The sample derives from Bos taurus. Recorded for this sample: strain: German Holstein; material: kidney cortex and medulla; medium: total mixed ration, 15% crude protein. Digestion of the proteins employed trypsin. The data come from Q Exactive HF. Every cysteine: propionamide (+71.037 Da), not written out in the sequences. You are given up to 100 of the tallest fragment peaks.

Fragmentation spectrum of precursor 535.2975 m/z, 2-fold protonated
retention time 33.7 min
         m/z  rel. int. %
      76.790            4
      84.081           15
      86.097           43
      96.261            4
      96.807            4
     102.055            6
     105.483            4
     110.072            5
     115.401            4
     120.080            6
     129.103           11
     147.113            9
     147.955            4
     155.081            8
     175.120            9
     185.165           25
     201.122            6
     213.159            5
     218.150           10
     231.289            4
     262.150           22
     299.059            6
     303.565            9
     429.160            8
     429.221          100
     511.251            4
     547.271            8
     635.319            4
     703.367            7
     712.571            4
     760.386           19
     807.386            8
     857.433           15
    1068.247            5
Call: LVPGGVAEEAK, probability 99%
PTMs: none | Monoisotopic mass: 1068.5815 Da | Precursor mass error: -1.0 ppm | Share of listed intensity explained: 72% | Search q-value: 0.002 | Protein's organism: Bos taurus | Observed mass: 1068.580 Da
Matched peaks:
imm(K-NH3): 84.081
imm(L/I): 86.097
imm(E): 102.055
y1-H2O: 129.103
y1: 147.113
internal PG: 155.081
a2: 185.165
y2-NH3: 201.122
b2: 213.159
y2: 218.150
y9++: 429.221
internal PGGVAE: 511.251
y5: 547.271
y7: 703.367
y8: 760.386
y9: 857.433